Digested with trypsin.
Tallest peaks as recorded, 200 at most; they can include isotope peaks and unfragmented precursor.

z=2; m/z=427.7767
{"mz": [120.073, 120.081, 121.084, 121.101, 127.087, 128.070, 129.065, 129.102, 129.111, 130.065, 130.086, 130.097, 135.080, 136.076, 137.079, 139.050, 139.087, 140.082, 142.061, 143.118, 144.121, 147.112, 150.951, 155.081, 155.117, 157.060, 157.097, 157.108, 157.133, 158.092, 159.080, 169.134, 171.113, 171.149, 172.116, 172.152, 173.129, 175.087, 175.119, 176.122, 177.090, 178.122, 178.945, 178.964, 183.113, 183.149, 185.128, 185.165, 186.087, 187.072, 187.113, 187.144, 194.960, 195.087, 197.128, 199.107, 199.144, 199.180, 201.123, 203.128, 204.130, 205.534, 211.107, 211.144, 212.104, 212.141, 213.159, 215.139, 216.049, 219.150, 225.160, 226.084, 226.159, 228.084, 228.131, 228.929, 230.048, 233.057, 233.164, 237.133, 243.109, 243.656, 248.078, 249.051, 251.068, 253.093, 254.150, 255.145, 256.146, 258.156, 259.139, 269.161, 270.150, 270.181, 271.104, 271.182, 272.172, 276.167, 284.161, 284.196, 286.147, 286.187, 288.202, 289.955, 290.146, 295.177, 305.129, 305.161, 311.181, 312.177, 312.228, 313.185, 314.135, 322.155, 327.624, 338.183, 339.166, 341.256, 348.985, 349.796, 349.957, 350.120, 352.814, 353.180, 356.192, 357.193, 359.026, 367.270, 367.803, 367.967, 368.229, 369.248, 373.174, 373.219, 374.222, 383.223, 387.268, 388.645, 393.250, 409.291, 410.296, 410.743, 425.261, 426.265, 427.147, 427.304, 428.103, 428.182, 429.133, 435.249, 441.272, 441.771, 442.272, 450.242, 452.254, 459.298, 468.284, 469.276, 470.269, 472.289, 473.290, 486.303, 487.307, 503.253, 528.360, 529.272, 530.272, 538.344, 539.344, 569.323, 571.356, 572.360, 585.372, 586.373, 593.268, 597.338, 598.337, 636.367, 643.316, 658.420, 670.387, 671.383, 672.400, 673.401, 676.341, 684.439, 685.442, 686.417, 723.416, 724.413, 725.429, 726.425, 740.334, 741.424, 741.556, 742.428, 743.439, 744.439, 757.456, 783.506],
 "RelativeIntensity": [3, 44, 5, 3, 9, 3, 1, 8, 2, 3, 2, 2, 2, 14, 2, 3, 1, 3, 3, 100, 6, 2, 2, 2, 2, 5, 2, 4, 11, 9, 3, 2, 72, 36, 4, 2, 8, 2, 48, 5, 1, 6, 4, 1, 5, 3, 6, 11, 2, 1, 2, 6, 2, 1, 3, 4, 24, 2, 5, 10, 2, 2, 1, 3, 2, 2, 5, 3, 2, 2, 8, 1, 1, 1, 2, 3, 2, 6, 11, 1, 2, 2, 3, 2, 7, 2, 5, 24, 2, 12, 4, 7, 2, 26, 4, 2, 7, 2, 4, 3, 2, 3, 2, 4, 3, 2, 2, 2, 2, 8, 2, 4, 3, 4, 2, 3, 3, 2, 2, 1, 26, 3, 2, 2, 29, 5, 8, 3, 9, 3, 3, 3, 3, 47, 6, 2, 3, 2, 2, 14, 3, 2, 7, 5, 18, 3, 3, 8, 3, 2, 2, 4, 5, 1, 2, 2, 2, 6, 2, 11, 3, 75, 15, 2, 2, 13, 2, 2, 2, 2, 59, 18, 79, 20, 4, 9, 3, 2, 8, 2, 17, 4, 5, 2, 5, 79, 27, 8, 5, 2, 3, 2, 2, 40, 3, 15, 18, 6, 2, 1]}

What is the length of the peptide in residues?
Length: 8 residues.

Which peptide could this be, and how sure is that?
AVVVLPTR - 0.98

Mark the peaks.
* 175.119 = y1
* 276.167 = y2
* 373.219 = y3
* 486.303 = y4
* 243.656 = y4++
* 585.372 = y5
* 684.439 = y6
* 783.506 = y7
* 171.113 = b2
* 270.181 = b3
* 369.248 = b4
* 157.108 = y1-H2O
* 158.092 = y1-NH3
* 258.156 = y2-H2O
* 259.139 = y2-NH3
* 356.192 = y3-NH3
* 469.276 = y4-NH3
* 143.118 = a2
* 341.256 = a4
* 171.149 = int. VV-CO
* 183.149 = int. LP-CO
* 185.165 = int. VL-CO
* 199.107 = int. PT
* 199.144 = int. VV
* 211.144 = int. LP
* 213.159 = int. VL
* 312.228 = int. VVL
* 144.121 = a2 isotope
* 172.116 = b2 isotope
* 172.152 = int. VV-CO isotope
* 176.122 = y1 isotope
* 271.182 = b3 isotope
* 357.193 = y3-NH3 isotope
* 374.222 = y3 isotope
* 487.307 = y4 isotope
* 586.373 = y5 isotope
* 685.442 = y6 isotope

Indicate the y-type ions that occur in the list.
y1, y2, y3, y4, y5, y6 and y7.

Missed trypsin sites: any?
None.

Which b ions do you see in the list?
b2, b3 and b4.